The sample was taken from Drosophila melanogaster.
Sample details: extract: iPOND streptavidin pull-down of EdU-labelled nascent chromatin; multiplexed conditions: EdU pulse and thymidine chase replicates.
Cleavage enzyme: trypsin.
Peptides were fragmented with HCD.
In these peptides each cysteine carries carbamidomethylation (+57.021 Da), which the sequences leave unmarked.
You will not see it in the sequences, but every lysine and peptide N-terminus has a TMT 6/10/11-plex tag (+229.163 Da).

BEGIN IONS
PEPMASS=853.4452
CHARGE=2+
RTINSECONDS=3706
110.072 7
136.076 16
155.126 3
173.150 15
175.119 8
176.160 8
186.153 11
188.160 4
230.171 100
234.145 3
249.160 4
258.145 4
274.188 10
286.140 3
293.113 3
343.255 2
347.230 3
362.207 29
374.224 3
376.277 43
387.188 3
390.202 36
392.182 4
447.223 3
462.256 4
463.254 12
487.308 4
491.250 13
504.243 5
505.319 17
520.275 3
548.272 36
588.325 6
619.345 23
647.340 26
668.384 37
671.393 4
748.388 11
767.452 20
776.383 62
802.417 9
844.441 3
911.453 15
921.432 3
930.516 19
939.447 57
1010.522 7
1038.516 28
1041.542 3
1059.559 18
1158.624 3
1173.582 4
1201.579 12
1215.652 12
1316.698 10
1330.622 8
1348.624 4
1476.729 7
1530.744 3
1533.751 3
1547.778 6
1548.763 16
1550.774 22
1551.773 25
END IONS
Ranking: {"CTGVEYVYEK": 0.99}
Modifications: only the fixed ones
Theoretical neutral mass: 1704.8799 Da
Share of listed intensity explained: 78%
Backbone bonds with an ion: 9 of 9
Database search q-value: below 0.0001
From protein: Hypoxia up-regulated protein 1 (Grp170, O46067)
Fragment ions:
136.08 → immonium Y
230.17 → intact tag
258.15 → int. TGV
286.14 → int. GVE
293.11 → int. EY
362.21 → a1
376.28 → y1
387.19 → int. TGVE
390.20 → b1
392.18 → int. VEY
463.25 → a2
487.31 → y2-H2O
491.25 → b2
505.32 → y2
520.28 → a3
548.27 → b3
619.35 → a4
647.34 → b4
668.38 → y3
748.39 → a5
767.45 → y4
776.38 → b5
844.44 → precursor-H2O++
911.45 → a6
921.43 → b6-H2O
930.52 → y5
939.45 → b6
1010.52 → a7
1038.52 → b7
1041.54 → y6-H2O
1059.56 → y6
1158.62 → y7
1173.58 → a8
1201.58 → b8
1215.65 → y8
1316.70 → y9
1330.62 → b9